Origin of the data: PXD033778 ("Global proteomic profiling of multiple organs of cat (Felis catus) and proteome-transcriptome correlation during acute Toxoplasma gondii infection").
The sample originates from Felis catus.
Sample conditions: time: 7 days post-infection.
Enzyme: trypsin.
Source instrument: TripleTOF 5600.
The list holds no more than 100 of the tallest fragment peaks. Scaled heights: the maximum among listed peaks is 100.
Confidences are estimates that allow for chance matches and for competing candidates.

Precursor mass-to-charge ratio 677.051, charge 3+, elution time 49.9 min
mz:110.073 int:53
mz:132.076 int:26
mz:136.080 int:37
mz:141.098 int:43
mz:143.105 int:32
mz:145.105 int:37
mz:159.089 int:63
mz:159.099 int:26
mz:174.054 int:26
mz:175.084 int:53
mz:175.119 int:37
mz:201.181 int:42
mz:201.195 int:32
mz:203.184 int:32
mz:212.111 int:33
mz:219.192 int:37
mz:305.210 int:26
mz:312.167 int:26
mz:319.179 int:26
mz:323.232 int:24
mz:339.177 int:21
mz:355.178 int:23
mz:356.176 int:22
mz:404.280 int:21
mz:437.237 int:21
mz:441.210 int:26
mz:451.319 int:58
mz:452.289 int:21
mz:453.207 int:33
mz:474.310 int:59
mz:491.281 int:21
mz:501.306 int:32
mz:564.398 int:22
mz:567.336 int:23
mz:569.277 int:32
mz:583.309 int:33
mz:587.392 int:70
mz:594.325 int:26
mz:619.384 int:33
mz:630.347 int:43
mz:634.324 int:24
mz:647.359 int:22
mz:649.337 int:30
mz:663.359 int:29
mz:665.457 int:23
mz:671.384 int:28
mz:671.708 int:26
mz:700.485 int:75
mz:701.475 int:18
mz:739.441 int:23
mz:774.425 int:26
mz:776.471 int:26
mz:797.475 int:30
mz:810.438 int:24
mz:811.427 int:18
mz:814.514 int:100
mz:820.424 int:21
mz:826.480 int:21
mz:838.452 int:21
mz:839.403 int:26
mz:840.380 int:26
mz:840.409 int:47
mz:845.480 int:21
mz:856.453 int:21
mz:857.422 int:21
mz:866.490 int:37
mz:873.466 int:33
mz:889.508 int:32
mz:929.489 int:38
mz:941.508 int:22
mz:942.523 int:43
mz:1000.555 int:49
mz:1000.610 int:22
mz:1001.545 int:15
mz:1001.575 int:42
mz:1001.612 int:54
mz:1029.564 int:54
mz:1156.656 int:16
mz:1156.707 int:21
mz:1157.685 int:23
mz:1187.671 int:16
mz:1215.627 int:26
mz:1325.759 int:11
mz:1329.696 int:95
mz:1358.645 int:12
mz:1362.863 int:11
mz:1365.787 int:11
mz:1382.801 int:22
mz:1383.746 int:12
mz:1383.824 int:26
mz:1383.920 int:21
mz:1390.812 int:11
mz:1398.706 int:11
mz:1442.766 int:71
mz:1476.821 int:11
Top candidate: (itraq8)-GREPEGVWNLLSIVR - 99%
Modified residues: an iTRAQ 8-plex tag on the N-terminus
Molecular formula: C84[13C]7H149N26[15N]O25
Explained intensity: 34%
Bond coverage: 8 of 14
Organism: Felis catus
Observed mass: 2028.131 Da
Order not shown by the fragments: G1-E3, P4-E5, G6-V7, S12-V14
Identified fragments:
* 159.089 = W immonium
* 175.119 = y1
* 437.237 = b5(2+)
* 474.310 = y4
* 501.306 = b2-17
* 587.392 = y5
* 619.384 = a3
* 630.347 = b3-17
* 671.384 = parent-17(3+)
* 700.485 = y6
* 797.475 = y7-17
* 814.514 = y7
* 845.480 = a5
* 856.453 = b5-17
* 873.466 = b5
* 1000.610 = y8
* 1001.575 = a7
* 1029.564 = b7
* 1215.627 = b8
* 1329.696 = b9
* 1382.801 = y12
* 1442.766 = b10